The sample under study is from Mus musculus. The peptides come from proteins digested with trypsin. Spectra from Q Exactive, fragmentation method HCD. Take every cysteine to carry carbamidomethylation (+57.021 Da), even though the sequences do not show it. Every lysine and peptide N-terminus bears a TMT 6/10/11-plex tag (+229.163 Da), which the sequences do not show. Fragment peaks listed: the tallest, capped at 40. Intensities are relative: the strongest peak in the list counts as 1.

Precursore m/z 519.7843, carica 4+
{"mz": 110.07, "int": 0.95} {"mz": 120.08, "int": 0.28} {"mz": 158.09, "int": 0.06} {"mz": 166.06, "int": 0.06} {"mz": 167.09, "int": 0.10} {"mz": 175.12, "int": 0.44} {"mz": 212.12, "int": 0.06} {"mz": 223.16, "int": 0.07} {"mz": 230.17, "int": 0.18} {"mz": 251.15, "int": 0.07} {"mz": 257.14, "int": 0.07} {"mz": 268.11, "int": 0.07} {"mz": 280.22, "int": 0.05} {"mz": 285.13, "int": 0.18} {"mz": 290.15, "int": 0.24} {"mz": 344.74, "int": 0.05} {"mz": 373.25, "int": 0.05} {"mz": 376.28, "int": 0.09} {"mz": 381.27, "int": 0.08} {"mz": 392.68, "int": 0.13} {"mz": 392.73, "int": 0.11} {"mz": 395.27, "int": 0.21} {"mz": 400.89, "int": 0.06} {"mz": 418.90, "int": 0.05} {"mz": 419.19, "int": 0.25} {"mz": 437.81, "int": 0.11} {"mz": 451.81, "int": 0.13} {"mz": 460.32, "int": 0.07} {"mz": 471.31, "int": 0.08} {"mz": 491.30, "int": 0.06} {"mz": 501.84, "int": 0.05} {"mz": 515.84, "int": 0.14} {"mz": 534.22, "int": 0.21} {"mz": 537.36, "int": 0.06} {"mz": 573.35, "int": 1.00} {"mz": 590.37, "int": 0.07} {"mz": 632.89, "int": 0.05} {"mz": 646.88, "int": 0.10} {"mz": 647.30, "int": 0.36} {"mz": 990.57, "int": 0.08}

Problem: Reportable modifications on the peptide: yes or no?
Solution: No reportable modification.

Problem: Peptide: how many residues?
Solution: It has 13 residues.

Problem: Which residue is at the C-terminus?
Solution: That is arginine (R).

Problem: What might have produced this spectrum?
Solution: KTTLQDFHLDEDR, firm, 99%

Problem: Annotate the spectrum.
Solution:
573.35 → b6++
110.07 → Imm-H
175.12 → y1
647.30 → y5
120.08 → Imm-F
419.19 → y3
290.15 → y2
534.22 → y4
395.27 → b3++
285.13 → internal FH
230.17 → tag ion
515.84 → b5++
451.81 → b4++
392.68 → y6++
646.88 → b7++
251.15 → internal HL
223.16 → internal HL-CO
257.14 → internal FH-CO
158.09 → y1-NH3
344.74 → b2++